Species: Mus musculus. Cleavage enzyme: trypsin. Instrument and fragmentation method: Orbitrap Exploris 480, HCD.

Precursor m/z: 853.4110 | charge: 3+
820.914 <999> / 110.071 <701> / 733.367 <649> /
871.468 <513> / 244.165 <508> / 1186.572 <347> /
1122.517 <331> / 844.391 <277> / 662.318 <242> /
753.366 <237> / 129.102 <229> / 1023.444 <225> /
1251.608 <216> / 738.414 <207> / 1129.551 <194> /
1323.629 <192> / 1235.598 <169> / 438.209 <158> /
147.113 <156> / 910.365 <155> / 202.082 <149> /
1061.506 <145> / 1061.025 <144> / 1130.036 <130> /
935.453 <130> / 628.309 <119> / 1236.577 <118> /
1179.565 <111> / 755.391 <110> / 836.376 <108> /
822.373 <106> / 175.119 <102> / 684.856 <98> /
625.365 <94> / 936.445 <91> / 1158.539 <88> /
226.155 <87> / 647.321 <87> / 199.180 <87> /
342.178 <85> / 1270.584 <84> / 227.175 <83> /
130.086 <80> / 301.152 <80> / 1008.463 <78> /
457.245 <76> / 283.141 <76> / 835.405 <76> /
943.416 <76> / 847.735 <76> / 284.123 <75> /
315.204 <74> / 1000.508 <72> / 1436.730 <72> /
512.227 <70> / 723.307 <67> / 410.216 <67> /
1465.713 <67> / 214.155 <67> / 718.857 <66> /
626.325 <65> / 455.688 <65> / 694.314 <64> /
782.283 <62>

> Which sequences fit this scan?
NSVHGDGDQLVIHGEEPPFTNAPK, confident, 99%

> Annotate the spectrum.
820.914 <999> ? / 110.071 <701> Imm-H / 733.367 <649> ? /
871.468 <513> y8 / 244.165 <508> y2 / 1186.572 <347> y11 /
1122.517 <331> b11 / 844.391 <277> b16 2+ / 662.318 <242> y12 2+ /
753.366 <237> y21 3+ / 129.102 <229> y1-H2O / 1023.444 <225> b10 /
1251.608 <216> ? / 738.414 <207> ? / 1129.551 <194> y10 /
1323.629 <192> y12 / 1235.598 <169> b12 / 438.209 <158> b4 /
147.113 <156> y1 / 910.365 <155> b9 / 202.082 <149> b2 /
1061.506 <145> ? / 1061.025 <144> ? / 1130.036 <130> ? /
935.453 <130> ? / 628.309 <119> internal PPFTNA / 1236.577 <118> ? /
1179.565 <111> ? / 755.391 <110> ? / 836.376 <108> ? /
822.373 <106> ? / 175.119 <102> ? / 684.856 <98> ? /
625.365 <94> ? / 936.445 <91> ? / 1158.539 <88> ? /
226.155 <87> y2-H2O / 647.321 <87> ? / 199.180 <87> ? /
342.178 <85> internal PPF / 1270.584 <84> ? / 227.175 <83> ? /
130.086 <80> y1-NH3 / 301.152 <80> b3 / 1008.463 <78> ? /
457.245 <76> ? / 283.141 <76> b3-H2O / 835.405 <76> ? /
943.416 <76> ? / 847.735 <76> parent-NH3 3+ / 284.123 <75> b3-NH3 /
315.204 <74> y3 / 1000.508 <72> y9 / 1436.730 <72> ? /
512.227 <70> b10 2+ / 723.307 <67> ? / 410.216 <67> a4 /
1465.713 <67> ? / 214.155 <67> ? / 718.857 <66> y13 2+ /
626.325 <65> ? / 455.688 <65> b9 2+ / 694.314 <64> ? /
782.283 <62> ?